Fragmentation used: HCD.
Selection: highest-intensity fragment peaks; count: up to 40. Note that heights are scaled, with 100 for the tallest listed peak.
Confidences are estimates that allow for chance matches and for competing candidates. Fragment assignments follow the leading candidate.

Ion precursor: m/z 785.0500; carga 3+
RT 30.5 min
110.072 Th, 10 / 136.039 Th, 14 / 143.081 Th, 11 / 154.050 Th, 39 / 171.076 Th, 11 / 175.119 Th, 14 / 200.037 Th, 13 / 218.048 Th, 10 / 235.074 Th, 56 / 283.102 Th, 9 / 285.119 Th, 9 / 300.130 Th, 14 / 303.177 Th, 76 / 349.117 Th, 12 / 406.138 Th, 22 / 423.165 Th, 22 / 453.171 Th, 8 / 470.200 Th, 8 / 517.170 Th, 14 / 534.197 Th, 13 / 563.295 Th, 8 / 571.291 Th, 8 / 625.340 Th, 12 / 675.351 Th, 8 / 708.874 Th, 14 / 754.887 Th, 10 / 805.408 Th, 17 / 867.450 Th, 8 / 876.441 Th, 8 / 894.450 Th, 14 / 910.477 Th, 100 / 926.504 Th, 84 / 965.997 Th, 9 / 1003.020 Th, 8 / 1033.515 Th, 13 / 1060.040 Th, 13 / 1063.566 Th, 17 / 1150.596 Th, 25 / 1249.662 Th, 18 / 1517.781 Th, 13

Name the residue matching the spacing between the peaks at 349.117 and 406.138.
Subtraction gives 57.021, which matches the residue mass of glycine (G) (57.021).

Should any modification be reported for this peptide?
Reportable modification: yes; oxidation on M2 and carbamidomethylation on C9.

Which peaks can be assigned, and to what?
y1 at 175.12; y2 at 303.18; y8 at 926.50; y9 at 1063.57; y10 at 1150.60; y11 at 1249.66; y11++ at 625.34; y13++ at 754.89; y14++ at 805.41; y16++ at 910.48; y18++ at 1003.02; y19++ at 1060.04; b2 at 235.07; b3 at 349.12; b4 at 406.14; b5 at 534.20; y17-NH3++ at 966.00; b2-CH4SO at 171.08; b3-CH4SO at 285.12; b5-CH4SO at 470.20; b5-NH3 at 517.17; internal NGQ at 300.13; internal PLTC[Carbamidomethyl]V at 571.29; Imm-H at 110.07

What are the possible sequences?
1. SM[Oxidation]NGQPLTC[Carbamidomethyl]VVSHPGLLQDQR (very strong, 99%)